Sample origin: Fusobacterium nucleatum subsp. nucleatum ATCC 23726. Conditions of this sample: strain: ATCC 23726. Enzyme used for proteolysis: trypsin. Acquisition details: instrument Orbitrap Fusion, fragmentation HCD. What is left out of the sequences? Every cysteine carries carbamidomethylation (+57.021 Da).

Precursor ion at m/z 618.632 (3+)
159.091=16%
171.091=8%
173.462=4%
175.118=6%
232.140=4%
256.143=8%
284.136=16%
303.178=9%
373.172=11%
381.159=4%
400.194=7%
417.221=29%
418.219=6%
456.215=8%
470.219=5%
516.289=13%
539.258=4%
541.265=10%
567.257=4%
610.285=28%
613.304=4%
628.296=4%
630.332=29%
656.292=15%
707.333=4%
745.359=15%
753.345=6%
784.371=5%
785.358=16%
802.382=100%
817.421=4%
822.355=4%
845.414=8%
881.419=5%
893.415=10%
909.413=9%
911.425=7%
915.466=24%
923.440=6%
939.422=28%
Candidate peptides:
1. KEDPAS[+27.9949]PWLGDNVNAGR [tentative, 55%]
2. [+27.9949]-KEDPASPWLGDNVNAGR [doubtful, 15%]
The peaks do not settle the modification site.
Observed mass: 1852.874 Da
Interpreted peaks (top candidate):
802.38 y8
417.22 y4
630.33 y6
939.42 b8
915.47 y9
159.09 Imm-W
785.36 y8-17
745.36 y7
656.29 b6
516.29 y5
373.17 b3
541.27 b5
303.18 y3
911.43 a8
400.19 y4-17
753.35 b7
175.12 y1
784.37 y8-18
567.26 int(PAS[+27.9949]PW)
613.30 y6-17
232.14 y2
628.30 a6